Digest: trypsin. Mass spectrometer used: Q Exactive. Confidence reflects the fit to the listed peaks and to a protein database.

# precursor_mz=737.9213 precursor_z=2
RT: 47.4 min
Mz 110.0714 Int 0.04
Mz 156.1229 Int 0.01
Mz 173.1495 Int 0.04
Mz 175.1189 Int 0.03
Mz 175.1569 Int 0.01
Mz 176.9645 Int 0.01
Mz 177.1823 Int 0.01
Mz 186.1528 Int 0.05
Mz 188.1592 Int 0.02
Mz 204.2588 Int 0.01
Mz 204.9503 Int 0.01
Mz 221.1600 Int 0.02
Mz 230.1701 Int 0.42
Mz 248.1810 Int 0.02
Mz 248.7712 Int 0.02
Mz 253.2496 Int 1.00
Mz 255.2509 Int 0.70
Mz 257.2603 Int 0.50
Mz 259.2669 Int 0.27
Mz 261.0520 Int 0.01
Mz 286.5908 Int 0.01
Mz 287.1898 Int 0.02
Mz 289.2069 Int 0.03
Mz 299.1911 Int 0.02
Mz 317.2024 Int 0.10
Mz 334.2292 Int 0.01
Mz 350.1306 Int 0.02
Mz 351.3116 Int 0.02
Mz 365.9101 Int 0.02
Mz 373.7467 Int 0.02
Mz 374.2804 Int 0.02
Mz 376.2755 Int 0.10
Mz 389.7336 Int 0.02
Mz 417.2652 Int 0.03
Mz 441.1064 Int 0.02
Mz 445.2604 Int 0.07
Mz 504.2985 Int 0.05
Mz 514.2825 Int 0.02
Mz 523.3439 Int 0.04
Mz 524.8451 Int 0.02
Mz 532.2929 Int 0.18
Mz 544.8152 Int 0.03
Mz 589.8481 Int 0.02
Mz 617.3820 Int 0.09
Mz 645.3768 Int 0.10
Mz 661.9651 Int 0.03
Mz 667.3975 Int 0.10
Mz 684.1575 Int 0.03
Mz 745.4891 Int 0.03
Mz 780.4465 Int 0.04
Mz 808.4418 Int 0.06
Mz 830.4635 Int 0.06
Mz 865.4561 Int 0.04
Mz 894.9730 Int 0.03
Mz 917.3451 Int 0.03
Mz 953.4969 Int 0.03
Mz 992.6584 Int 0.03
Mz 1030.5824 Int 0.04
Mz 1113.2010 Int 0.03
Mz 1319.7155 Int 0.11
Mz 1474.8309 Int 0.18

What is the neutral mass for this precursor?
1473.828 Da, where the mass equals 2 times (m/z − 1.00728).

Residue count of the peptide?
A total of 9 residues.

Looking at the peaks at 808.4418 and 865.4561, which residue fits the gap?
The peaks are 57.0143 apart, matching glycine (G) with residue mass 57.0215.

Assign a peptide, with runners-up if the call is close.
[TMT6plex]-SQSLYGSFK[TMT6plex], probability 0.99

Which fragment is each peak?
230.17 whole tag
289.21 a1
317.20 b1
376.28 y1
417.27 a2
445.26 b2
504.30 a3
514.28 b3-H2O
523.34 y2
532.29 b3
617.38 a4
645.38 b4
667.40 y4
780.45 a5
808.44 b5
830.46 y5
865.46 b6
1030.58 y7
1474.83 parent

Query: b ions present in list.
b1, b2, b3, b4, b5 and b6.

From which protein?
Insulin-degrading enzyme-like 1 (KIW84_032490, A0A9D4XV03, Pisum sativum), residues 948 to 956.